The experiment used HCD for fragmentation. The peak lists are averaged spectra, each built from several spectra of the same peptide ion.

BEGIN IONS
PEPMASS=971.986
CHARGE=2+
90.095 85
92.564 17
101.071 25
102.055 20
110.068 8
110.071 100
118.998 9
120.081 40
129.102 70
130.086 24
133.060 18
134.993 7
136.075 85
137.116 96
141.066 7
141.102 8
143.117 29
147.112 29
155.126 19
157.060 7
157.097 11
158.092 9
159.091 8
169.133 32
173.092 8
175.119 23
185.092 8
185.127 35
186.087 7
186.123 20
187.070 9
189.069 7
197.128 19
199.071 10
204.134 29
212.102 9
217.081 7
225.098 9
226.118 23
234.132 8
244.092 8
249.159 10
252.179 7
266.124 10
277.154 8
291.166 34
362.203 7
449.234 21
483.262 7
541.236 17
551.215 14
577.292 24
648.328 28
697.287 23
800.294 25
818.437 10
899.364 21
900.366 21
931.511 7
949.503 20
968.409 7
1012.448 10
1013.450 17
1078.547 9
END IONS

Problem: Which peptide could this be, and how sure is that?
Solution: TDQSHQCVIIGIAGASASGK [secure, 99%]

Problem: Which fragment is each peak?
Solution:
y1	147.11
y2	204.13
y3	291.17
y4	362.20
y5	449.23
y7	577.29
y8	648.33
y10	818.44
y11	931.51
b2	217.08
b6	697.29
b7	800.29
b8	899.36
b9	1012.45
y1-H2O	129.10
y1-NH3	130.09
y2-H2O	186.12
b2-H2O	199.07
b5-H2O	551.22
imm. Q	101.07
imm. H	110.07
b8 iso1	900.37

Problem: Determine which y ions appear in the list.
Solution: y1, y2, y3, y4, y5, y7, y8, y10 and y11.